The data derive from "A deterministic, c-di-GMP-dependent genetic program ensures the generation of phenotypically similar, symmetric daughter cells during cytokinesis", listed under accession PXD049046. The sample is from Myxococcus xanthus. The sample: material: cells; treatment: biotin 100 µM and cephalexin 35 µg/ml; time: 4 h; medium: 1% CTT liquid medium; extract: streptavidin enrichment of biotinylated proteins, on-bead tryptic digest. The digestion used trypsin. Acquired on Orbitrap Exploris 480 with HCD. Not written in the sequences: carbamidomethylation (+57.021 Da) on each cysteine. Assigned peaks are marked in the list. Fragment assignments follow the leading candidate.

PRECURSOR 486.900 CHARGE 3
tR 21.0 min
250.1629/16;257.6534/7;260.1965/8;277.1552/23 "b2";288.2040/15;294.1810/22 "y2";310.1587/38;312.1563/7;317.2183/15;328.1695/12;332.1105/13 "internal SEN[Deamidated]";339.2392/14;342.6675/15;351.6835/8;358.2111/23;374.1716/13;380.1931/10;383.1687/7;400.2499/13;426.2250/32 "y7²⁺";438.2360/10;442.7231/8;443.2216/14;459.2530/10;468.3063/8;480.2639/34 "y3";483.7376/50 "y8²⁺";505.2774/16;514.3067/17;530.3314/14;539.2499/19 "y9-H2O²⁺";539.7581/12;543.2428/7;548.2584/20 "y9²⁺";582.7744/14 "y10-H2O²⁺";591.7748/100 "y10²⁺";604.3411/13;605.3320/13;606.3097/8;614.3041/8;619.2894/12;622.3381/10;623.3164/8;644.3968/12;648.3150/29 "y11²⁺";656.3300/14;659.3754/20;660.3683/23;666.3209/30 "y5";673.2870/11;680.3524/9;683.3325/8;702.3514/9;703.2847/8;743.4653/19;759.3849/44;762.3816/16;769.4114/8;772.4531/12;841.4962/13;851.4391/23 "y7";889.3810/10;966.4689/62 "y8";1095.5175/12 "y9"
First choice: YLSEN[Deamidated]GKADWFK
How sure: 0.99
Competing matches: -
Modifications: deamidation on N5
Elemental formula: C68H95N15O21
Calculated monoisotopic mass: 1457.6827 Da
Share of listed intensity explained: 43%
Backbone bonds with an ion: 8 of 11
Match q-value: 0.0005
Residues the ladder does not order: G6-K7, A8-D9, F11-K12